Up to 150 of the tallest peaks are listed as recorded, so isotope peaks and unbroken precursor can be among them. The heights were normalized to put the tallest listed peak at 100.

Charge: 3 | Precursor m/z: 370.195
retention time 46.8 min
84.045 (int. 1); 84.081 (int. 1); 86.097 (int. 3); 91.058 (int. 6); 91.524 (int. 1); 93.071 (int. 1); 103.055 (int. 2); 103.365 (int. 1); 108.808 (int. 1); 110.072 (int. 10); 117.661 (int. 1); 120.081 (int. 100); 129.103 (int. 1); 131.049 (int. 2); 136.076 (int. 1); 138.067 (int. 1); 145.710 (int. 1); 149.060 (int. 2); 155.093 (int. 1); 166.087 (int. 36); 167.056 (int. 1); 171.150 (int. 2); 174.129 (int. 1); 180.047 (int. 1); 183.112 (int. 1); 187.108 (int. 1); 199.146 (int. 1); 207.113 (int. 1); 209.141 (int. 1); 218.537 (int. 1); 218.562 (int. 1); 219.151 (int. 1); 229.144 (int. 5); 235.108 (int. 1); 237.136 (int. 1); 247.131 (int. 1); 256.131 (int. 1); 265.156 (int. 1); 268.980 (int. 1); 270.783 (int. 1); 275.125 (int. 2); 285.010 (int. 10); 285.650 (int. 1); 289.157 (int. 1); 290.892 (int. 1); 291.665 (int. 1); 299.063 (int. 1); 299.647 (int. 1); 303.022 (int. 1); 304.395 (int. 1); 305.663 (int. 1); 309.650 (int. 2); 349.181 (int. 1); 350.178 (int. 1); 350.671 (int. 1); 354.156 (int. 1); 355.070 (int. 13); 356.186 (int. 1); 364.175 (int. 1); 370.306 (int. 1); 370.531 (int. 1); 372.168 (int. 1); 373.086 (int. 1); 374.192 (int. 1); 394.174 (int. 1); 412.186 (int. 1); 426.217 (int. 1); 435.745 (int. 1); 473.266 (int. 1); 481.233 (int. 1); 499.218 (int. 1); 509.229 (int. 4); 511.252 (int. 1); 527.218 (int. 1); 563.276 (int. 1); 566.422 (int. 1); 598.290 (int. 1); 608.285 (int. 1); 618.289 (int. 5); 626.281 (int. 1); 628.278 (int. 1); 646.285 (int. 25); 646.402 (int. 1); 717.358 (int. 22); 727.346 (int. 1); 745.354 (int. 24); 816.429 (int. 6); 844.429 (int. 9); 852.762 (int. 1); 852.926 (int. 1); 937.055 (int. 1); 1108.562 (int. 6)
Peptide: FSHHHVVVF (confident)
Modified residues: none; Chemical formula: C54H73N15O11; Calculated mass: 1107.5614 Da; Backbone bonds with an ion: 7 of 8; Taxon: Homo sapiens; Order not fixed by the main ion series: F1-S2
Fragment annotation:
- immonium H, 110.072
- immonium F, 120.081
- y1, 166.087
- internal VV-CO, 171.150
- internal VV, 199.146
- a2, 207.113
- internal HV-CO, 209.141
- b2, 235.108
- internal HV, 237.136
- internal HH-CO, 247.131
- y2, 265.156
- internal HH, 275.125
- b3-H2O, 354.156
- b6-H2O 2+, 364.175
- b3, 372.168
- internal HHV, 374.192
- internal HHH, 412.186
- internal HHVV, 473.266
- a4, 481.233
- internal SHHH, 499.218
- b4, 509.229
- internal HHHV, 511.252
- a5, 618.289
- b5-H2O, 628.278
- b5, 646.285
- a6, 717.358
- b6-H2O, 727.346
- b6, 745.354
- a7, 816.429
- b7, 844.429

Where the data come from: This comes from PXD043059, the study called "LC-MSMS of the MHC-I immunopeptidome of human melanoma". The material is from Homo sapiens. Experimental condition: extract: MHC class I immunoprecipitated peptides. The workflow contained no protease digestion step. Mass spectrometer used: orbitrap.